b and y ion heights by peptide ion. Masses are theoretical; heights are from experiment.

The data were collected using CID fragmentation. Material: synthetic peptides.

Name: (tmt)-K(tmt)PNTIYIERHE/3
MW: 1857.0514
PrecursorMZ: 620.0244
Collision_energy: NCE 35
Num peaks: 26
285.119 14 y2+
285.635 2 y4++
294.218 26 b1++
342.744 2 b2++
399.766 9 b3++
423.709 9 y6++
441.220 19 y3+
450.289 40 b4++
506.831 67 b5++
570.263 12 y4+
587.428 37 b1+
588.363 100 b6++
636.323 7 y10++
644.905 35 b7++
683.347 9 y5+
684.481 9 b2+
709.426 72 b8++
787.477 77 b9++
846.410 47 y6+
856.006 5 b10++
899.571 2 b4+
959.495 9 y7+
1012.656 7 b5+
1060.542 5 y8+
1175.719 2 b6+
1271.638 16 y10+

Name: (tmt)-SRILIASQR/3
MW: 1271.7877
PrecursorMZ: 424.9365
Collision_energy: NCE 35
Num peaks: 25
175.119 27 y1+
231.127 1 y4++
237.155 44 b2++
287.669 2 y5++
293.697 8 b3++
303.178 5 y2+
317.202 4 b1+
350.239 19 b4++
390.210 25 y3+
400.753 2 y7++
406.781 34 b5++
442.300 58 b6++
461.247 84 y4+
473.303 3 b2+
478.804 2 y8++
485.816 58 b7++
549.845 100 b8++
574.331 49 y5+
586.387 2 b3+
687.415 14 y6+
699.471 3 b4+
800.499 13 y7+
812.556 3 b5+
883.593 2 b6+
970.625 2 b7+

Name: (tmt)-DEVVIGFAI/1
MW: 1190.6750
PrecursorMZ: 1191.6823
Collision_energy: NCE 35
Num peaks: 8
345.197 4 b1+
474.240 24 b2+
573.308 44 b3+
672.377 89 b4+
785.461 93 b5+
842.482 60 b6+
989.551 100 b7+
1060.588 100 b8+

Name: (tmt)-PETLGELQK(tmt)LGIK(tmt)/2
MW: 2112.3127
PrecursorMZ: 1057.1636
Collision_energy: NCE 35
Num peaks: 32
376.276 66 y1+
456.266 43 b2+
489.360 15 y2+
546.381 77 y3+
557.313 38 b3+
572.895 3 y6++
629.437 14 y7++
659.465 60 y4+
670.397 44 b4+
693.958 4 y8++
722.469 11 y9++
727.419 62 b5+
779.011 19 y10++
784.477 44 b10++
812.987 56 b11++
829.534 41 y11++
856.461 69 b6+
869.529 68 b12++
969.545 93 b7+
1016.723 68 y5+
1097.604 31 b8+
1144.782 40 y6+
1257.866 60 y7+
1386.908 11 y8+
1443.930 100 y9+
1454.862 79 b9+
1557.014 36 y10+
1567.946 94 b10+
1624.967 43 b11+
1658.062 44 y11+
1738.052 67 b12+
1787.104 3 y12+

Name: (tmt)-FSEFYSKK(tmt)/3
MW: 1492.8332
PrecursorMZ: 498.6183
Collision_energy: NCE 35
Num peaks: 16
188.642 1 y1++
252.689 10 y2++
296.205 24 y3++
376.276 100 y1+
377.239 33 b1+
451.271 48 y5++
464.271 5 b2+
504.371 21 y2+
515.792 2 y6++
559.308 4 y7++
591.403 59 y3+
593.313 62 b3+
740.382 61 b4+
754.466 7 y4+
903.445 20 b5+
990.477 13 b6+